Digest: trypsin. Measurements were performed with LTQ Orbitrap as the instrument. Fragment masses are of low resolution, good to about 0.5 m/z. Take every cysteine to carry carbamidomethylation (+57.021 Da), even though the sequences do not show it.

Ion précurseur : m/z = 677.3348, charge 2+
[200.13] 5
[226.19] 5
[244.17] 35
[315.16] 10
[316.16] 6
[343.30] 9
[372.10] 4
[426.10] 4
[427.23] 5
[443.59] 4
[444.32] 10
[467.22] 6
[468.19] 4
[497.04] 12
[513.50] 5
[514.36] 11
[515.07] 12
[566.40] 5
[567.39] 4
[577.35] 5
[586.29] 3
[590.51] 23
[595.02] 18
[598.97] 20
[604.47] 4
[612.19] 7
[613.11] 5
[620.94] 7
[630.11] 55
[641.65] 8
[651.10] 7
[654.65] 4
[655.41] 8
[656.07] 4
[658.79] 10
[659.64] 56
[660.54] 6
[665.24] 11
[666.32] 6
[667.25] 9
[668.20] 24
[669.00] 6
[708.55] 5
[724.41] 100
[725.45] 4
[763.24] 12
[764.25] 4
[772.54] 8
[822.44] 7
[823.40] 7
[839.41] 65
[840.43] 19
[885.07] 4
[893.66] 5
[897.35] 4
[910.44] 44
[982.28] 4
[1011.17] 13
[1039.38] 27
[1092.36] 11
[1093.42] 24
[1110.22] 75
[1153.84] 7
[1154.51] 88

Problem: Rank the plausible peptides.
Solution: AQDEADPLGNVPK [99%]

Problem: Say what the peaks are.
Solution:
- 244.17: y2
- 343.30: y3
- 514.36: y5
- 724.41: y7
- 839.41: y8
- 910.44: y9
- 1039.38: y10
- 1154.51: y11
- 200.13: b2
- 315.16: b3
- 444.32: b4
- 515.07: b5
- 630.11: b6
- 897.35: b9
- 1011.17: b10
- 1110.22: b11
- 226.19: y2-H2O
- 426.10: b4-H2O
- 427.23: b4-NH3
- 497.04: b5-H2O
- 612.19: b6-H2O
- 1092.36: b11-H2O
- 1093.42: b11-NH3
- 668.20: precursor-H2O(2+)
- 725.45: y7 isotope

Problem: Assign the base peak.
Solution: Ion y7 is the peak at m/z 724.41: the last 7 residues (PLGNVPK), charge 1+.

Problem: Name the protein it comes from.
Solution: Tetratricopeptide SHNi-TPR domain-containing protein (OsJ_22930, B9FVA3), residues 145 to 157 (other genes whose proteins hold it: 1).

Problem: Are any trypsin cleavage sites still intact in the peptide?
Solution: None present.

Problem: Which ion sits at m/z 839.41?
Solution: For m/z 839.41, the assignment is y8: the last 8 residues (DPLGNVPK), charge 1+.